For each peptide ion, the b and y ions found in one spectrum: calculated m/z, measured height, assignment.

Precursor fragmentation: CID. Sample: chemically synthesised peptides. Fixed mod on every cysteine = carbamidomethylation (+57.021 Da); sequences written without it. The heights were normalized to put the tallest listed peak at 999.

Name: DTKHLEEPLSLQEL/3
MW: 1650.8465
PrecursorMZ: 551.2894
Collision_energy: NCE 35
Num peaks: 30
173.092 2 b3++
217.082 5 b2
261.145 80 y2
298.164 4 b5++
345.177 8 b3
362.685 5 b6++
389.203 58 y3
427.206 17 b7++
475.733 12 b8++
482.236 11 b4
502.287 135 y4
532.275 195 b9++
575.791 88 b10++
589.319 52 y5
595.320 7 b5
632.333 235 b11++
654.346 7 y11++
696.362 690 b12++
702.403 6 y6
718.393 5 y12++
724.362 6 b6
760.883 999 b13++
768.917 3 y13++
799.456 8 y7
853.405 6 b7
928.499 2 y8
950.458 1 b8
1063.542 1 b9
1150.574 1 b10
1263.658 1 b11

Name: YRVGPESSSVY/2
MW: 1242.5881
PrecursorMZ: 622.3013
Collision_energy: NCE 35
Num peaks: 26
182.081 53 y1
281.150 84 y2
287.161 3 b5++
320.172 85 b2
351.682 6 b6++
368.182 13 y3
395.198 9 b7++
419.240 39 b3
438.714 17 b8++
455.214 38 y4
476.262 36 b4
482.230 167 b9++
531.764 999 b10++
540.770 36 y10++
542.246 24 y5
573.314 8 b5
671.288 2 y6
702.357 122 b6
768.341 35 y7
789.389 97 b7
825.362 27 y8
876.421 92 b8
924.431 113 y9
963.453 233 b9
1062.521 411 b10
1080.532 5 y10

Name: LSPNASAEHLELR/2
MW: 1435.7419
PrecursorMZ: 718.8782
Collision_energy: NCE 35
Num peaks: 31
288.203 43 y2
298.176 1 b3
398.719 1 y6++
412.219 2 b4
417.246 20 y3
434.238 1 y7++
454.217 1 b9++
477.754 2 y8++
483.256 11 b5
510.759 1 b10++
513.272 9 y9++
530.330 19 y4
570.288 23 b6
570.294 23 y10++
618.820 999 y11++
631.822 1 b12++
641.325 4 b7
662.336 86 y12++
667.389 85 y5
770.368 7 b8
796.431 45 y6
867.468 42 y7
907.427 14 b9
954.500 95 y8
1020.511 17 b10
1025.537 38 y9
1139.580 13 y10
1149.553 39 b11
1236.633 18 y11
1262.638 10 b12
1323.665 1 y12